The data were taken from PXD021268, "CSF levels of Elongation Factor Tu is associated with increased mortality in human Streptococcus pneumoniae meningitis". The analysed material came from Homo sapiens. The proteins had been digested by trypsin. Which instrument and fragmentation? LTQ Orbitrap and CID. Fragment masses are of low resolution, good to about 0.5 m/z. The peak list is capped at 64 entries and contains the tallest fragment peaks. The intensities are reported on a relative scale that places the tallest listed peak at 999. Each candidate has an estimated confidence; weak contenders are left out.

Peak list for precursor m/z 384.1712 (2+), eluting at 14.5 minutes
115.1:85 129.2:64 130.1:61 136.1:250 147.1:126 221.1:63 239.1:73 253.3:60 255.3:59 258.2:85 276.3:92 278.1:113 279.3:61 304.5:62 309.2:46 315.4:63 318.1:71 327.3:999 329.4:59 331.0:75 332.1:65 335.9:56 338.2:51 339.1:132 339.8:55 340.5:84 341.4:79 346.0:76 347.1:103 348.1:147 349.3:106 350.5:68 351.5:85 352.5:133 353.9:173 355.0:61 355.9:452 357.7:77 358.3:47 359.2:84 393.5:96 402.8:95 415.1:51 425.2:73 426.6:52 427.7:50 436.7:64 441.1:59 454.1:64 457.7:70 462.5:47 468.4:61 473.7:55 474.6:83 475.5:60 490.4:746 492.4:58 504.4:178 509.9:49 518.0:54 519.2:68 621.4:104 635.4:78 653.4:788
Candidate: GGYDVEK [very strong]
Modified residues: none
Elemental formula: C33H50N8O13
Monoisotopic mass: 766.3497 Da
Precursor error: -28.5 ppm
Cleavages seen: 5 of 6
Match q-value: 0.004
From protein: Histone H1.5 (H1-5, P16401)
Position in protein: 72-78
Observed mass: 766.328 Da
Peak assignments:
ion	m/z
y5++	327.3
y5	653.4
y4	490.4
y6++	355.9
imm. Y	136.1
y1	147.1
b3	278.1
b6	621.4
y2	276.3
y2-H2O	258.2
b2	115.1
y5-H2O	635.4
y1-H2O	129.2
b5	492.4
y3-NH3	358.3